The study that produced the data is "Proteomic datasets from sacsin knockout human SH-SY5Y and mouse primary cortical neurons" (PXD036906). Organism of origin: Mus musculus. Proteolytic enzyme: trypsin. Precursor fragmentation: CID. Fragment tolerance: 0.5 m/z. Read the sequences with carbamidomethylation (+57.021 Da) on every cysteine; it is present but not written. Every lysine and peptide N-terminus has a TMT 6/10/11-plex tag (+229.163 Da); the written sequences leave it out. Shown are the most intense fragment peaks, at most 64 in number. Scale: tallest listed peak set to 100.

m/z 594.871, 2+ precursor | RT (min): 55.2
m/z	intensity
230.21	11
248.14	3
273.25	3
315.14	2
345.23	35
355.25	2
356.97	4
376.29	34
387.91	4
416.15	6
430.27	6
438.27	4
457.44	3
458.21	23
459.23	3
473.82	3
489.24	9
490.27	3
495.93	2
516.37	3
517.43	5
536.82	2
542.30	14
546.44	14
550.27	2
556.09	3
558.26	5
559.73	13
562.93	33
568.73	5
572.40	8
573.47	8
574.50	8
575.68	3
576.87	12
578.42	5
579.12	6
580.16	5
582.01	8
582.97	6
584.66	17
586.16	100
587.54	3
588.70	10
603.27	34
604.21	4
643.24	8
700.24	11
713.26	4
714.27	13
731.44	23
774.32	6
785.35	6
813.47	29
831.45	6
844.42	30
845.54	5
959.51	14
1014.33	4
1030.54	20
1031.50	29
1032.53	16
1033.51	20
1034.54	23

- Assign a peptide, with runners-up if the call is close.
  DLQGGIK
Assignment confidence: near certain, 99%

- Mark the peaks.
  b1+ = 345.23 | y1+ = 376.29 | a2+ = 430.27 | b2+ = 458.21 | b2+ M+1 = 459.23 | y2+ = 489.24 | y2+ M+1 = 490.27 | y3+ = 546.44 | a3+ = 558.26 | y4+ = 603.27 | y4+ M+1 = 604.21 | b4+ = 643.24 | b5+ = 700.24 | y5+ = 731.44 | b6+ = 813.47 | y6+ = 844.42 | y6+ M+1 = 845.54

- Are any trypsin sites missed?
  Missed sites: 0.

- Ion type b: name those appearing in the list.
  b1, b2, b4, b5 and b6.